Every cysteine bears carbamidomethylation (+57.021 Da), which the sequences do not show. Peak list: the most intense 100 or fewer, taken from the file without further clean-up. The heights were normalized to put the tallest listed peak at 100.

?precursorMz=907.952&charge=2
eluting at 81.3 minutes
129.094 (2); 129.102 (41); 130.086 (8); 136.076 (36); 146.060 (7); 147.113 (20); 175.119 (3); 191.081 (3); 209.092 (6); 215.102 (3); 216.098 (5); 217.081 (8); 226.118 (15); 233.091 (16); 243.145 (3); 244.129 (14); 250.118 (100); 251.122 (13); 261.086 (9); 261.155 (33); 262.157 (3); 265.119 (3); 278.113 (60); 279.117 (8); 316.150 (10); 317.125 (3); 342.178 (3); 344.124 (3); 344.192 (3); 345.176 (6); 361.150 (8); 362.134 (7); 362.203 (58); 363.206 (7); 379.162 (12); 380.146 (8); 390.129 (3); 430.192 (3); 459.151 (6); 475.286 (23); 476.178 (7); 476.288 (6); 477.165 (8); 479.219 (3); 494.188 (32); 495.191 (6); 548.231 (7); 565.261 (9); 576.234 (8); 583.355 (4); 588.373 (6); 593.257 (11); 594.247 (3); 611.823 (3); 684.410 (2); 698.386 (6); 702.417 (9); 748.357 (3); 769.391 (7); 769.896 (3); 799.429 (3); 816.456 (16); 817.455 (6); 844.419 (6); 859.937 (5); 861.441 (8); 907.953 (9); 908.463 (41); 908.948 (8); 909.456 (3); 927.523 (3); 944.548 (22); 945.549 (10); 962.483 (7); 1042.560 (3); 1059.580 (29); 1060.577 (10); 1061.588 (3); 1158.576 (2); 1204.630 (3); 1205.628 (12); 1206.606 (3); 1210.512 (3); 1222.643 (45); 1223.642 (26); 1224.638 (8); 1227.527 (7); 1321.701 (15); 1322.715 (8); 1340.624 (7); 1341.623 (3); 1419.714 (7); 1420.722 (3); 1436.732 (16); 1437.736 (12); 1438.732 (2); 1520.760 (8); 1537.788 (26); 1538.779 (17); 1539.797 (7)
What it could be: {"NYTDVYDKNNLLTNK": "99%"}
Modified residues: none
Protein: Guanine deaminase (Gda, Q9R111)
Taxon: Mus musculus
Neutral mass: 1813.889 Da
Stretches of unproven order: N1-Y2
Fragment annotation:
m/z 129.102: y_1-H2O
m/z 130.086: y_1-NH3
m/z 136.076: immonium Y
m/z 147.113: y_1
m/z 215.102: int(DV)
m/z 216.098: int(TN)
m/z 217.081: int(TD)
m/z 243.145: y_2-H2O
m/z 244.129: y_2-NH3
m/z 250.118: a_2
m/z 251.122: a_2 13C
m/z 261.086: b_2-NH3
m/z 261.155: y_2
m/z 262.157: y_2 13C
m/z 265.119: int(YT)
m/z 278.113: b_2
m/z 279.117: b_2 13C
m/z 316.150: int(TDV)
m/z 342.178: int(NNL)
m/z 344.192: y_3-H2O
m/z 345.176: y_3-NH3
m/z 361.150: b_3-H2O
m/z 362.134: b_3-NH3
m/z 362.203: y_3
m/z 363.206: y_3 13C
m/z 379.162: b_3
m/z 380.146: int(YTD)
m/z 475.286: y_4
m/z 476.178: b_4-H2O
m/z 476.288: y_4 13C
m/z 477.165: b_4-NH3
m/z 494.188: b_4
m/z 495.191: b_4 13C
m/z 548.231: b_9-H2O++
m/z 565.261: a_5
m/z 576.234: b_5-NH3
m/z 588.373: y_5
m/z 593.257: b_5
m/z 611.823: y_10++
m/z 684.410: y_6-H2O
m/z 702.417: y_6
m/z 769.391: y_13++
m/z 769.896: y_13++ 13C
m/z 799.429: y_7-NH3
m/z 816.456: y_7
m/z 817.455: y_7 13C
m/z 907.953: parent++
m/z 927.523: y_8-NH3
m/z 944.548: y_8
m/z 945.549: y_8 13C
m/z 1042.560: y_9-NH3
m/z 1059.580: y_9
m/z 1060.577: y_9 13C
m/z 1061.588: y_9 13C2
m/z 1204.630: y_10-H2O
m/z 1205.628: y_10-NH3
m/z 1210.512: b_10-NH3
m/z 1222.643: y_10
m/z 1223.642: y_10 13C
m/z 1224.638: y_10 13C2
m/z 1227.527: b_10
m/z 1321.701: y_11
m/z 1322.715: y_11 13C
m/z 1340.624: b_11
m/z 1341.623: b_11 13C
m/z 1419.714: y_12-NH3
m/z 1420.722: y_12-NH3 13C
m/z 1436.732: y_12
m/z 1437.736: y_12 13C
m/z 1438.732: y_12 13C2
m/z 1520.760: y_13-NH3
m/z 1537.788: y_13
m/z 1538.779: y_13 13C

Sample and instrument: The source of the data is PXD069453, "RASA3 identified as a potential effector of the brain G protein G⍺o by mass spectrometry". The sample was prepared from Mus musculus. Sample conditions: material: whole brain lysate immunoprecipitate; treatment: control IgG IP; extract: gel plug in-gel tryptic digest. The proteins were cleaved with trypsin. Instrument: Q Exactive Plus; fragmentation: HCD.